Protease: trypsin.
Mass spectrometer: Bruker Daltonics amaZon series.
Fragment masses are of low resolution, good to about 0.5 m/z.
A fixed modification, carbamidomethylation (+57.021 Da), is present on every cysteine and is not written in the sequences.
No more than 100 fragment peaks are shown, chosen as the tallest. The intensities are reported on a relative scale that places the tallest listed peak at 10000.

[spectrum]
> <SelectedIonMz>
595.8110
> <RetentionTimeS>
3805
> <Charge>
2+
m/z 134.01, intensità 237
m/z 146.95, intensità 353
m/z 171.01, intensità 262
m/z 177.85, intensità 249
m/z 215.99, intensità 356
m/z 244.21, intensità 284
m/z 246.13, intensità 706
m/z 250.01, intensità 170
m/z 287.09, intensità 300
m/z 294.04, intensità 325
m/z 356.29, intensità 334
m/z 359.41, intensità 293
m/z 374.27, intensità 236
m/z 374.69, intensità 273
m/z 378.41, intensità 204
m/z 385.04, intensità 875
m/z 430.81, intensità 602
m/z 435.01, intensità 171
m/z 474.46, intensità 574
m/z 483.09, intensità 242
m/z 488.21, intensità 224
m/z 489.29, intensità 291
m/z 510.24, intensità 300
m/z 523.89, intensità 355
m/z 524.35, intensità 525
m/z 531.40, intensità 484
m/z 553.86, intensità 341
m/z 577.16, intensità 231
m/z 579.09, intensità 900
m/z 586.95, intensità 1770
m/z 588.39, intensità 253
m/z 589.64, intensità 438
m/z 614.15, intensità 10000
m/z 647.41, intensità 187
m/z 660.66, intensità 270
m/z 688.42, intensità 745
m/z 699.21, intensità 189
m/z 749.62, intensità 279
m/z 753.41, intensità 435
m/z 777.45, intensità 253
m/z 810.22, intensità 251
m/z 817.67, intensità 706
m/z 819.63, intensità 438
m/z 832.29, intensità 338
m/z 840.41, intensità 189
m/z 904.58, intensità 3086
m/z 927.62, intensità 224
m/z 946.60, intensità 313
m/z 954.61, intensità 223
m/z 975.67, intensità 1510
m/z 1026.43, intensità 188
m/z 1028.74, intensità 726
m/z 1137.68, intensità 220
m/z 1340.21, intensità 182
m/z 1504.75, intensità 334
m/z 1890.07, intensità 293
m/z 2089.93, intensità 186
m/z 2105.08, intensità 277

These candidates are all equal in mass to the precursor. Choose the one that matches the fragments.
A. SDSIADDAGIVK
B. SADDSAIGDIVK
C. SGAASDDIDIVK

C.

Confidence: very strong
Assigned peaks: y8 = 904.58; prec-H2O²⁺ = 586.95; y9 = 975.67; y2 = 246.13; y4 = 474.46; b3 = 215.99; y10²⁺ = 523.89; y1 = 146.95; b9 = 832.29; b5-H2O = 356.29; b4 = 287.09; y3 = 359.41; b6 = 489.29; b5 = 374.27; y9²⁺ = 488.21; b8-H2O = 699.21; b11-H2O = 1026.43